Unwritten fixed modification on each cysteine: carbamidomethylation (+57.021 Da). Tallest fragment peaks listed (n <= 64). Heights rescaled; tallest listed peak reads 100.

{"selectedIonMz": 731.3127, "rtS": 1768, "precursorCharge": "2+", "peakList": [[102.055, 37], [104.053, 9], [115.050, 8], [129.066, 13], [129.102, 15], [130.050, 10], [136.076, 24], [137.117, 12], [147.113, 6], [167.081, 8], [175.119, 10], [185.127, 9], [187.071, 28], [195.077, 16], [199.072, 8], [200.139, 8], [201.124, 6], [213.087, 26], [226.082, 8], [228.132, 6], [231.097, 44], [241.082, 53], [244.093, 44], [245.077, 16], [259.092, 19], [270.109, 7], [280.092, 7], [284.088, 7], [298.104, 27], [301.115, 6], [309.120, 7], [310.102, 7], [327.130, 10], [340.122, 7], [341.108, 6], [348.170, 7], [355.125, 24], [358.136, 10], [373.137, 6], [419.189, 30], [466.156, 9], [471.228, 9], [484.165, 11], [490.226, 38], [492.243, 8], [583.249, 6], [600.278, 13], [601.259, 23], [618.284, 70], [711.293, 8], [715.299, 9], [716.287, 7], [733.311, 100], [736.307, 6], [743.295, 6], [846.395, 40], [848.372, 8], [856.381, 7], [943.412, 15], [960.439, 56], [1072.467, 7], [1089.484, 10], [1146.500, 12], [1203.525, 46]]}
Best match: EEGGENLDQARED
How sure: 0.99
Alternative assignments: none in contention
Chemical formula: C56H88N18O28
Calculated monoisotopic mass: 1460.6015 Da
Precursor error: +6.4 ppm
Backbone bonds with an ion: 9 of 12
Precursor neutral mass: 1460.611 Da
Interpreted peaks:
419.189  y3
490.226  y4
618.284  y5
733.311  y6
846.395  y7
960.439  y8
1089.484  y9
1146.500  y10
1203.525  y11
259.092  b2
373.137  b4
245.077  y2-H2O
601.259  y5-NH3
715.299  y6-H2O
716.287  y6-NH3
943.412  y8-NH3
241.082  b2-H2O
298.104  b3-H2O
355.125  b4-H2O
484.165  b5-H2O
711.293  b7-H2O
102.055  a1
231.097  a2
115.050  GG internal
187.071  EG internal
226.082  EN-H2O internal
244.093  EN internal
301.115  GEN internal
358.136  GGEN internal
471.228  DQAR internal

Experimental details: The sample originates from Homo sapiens. Fragmented by HCD.